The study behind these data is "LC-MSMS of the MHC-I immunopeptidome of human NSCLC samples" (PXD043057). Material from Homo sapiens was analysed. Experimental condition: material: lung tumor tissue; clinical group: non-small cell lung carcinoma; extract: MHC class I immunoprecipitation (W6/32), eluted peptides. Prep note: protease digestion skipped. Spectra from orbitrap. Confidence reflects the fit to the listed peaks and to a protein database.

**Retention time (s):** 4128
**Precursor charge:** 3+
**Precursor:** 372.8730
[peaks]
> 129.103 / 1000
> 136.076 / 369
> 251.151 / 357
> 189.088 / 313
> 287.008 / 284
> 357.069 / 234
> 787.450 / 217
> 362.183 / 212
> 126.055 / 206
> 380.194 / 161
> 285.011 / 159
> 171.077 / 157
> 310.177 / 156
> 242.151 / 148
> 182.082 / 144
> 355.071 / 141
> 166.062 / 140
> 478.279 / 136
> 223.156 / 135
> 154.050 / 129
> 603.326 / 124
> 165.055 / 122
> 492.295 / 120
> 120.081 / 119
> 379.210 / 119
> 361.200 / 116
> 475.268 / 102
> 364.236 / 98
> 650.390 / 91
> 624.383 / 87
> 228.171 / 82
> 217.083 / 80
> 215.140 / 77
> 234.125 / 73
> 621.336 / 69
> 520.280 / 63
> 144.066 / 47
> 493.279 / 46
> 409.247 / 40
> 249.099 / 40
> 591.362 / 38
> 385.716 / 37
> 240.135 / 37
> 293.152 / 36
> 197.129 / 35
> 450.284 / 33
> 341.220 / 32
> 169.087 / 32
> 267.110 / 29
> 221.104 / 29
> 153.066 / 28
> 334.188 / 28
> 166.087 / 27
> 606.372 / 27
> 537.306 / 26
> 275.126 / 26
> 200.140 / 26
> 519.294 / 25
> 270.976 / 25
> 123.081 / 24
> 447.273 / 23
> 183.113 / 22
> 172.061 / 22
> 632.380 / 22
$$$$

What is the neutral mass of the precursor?
1115.597 Da, obtained as 3 × (m/z − 1.00728).

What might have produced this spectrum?
SEIHLQVKY
Assignment confidence: 0.99

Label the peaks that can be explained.
y1 = 182.082 | y2 = 310.177 | y3 = 409.247 | y4 = 537.306 | y5 = 650.390 | y6 = 787.450 | b2 = 217.083 | y2-NH3 = 293.152 | y4-H2O = 519.294 | y4-NH3 = 520.280 | y6-NH3++ = 385.716 | a2 = 189.088 | LQV internal = 341.220 | EIH-H2O internal = 362.183 | IHL internal = 364.236 | HLQ internal = 379.210 | EIH internal = 380.194 | HLQV internal = 478.279 | IHLQ internal = 492.295 | EIHL internal = 493.279 | imm(Y) = 136.076

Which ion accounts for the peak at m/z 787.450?
The ion observed at m/z 787.450 is y6. It represents the last 6 residues (HLQVKY), charge 1+.

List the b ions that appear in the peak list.
b2.

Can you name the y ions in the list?
y1, y2, y3, y4, y5 and y6.

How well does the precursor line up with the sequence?
From the calculated m/z, 372.8731, an error of -0.3 ppm follows.